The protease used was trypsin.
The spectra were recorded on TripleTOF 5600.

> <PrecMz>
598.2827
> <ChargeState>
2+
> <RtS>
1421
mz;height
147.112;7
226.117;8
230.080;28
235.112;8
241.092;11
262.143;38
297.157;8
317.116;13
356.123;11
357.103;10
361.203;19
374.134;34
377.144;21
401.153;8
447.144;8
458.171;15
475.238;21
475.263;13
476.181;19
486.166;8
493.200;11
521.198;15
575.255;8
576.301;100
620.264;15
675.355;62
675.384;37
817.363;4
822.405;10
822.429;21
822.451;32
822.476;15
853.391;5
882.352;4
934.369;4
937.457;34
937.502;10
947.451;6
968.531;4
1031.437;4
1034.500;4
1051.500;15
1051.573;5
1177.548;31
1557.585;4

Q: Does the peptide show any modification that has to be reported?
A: No, none to report.

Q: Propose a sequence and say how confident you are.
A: GSNDFVTNVDK, 99%

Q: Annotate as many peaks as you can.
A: 147.112 = y1, 241.092 = b3-H2O, 262.143 = y2, 356.123 = b4-H2O, 357.103 = b4-NH3, 361.203 = y3, 374.134 = b4, 377.144 = int. NDF, 493.200 = a5, 521.198 = b5, 576.301 = y5, 620.264 = b6, 675.355 = y6, 817.363 = b8-H2O, 822.429 = y7, 937.457 = y8, 1031.437 = b10-H2O, 1051.500 = y9

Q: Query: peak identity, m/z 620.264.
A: The peak at m/z 620.264 is b6: the first 6 residues (GSNDFV), charge 1+.

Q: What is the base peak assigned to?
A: m/z 576.301 is identified as y5, representing the last 5 residues (TNVDK), charge 1+.

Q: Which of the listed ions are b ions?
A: b4, b5 and b6.

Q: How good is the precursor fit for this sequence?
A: The calculated m/z comes out at 598.2831, for an error of -0.7 ppm.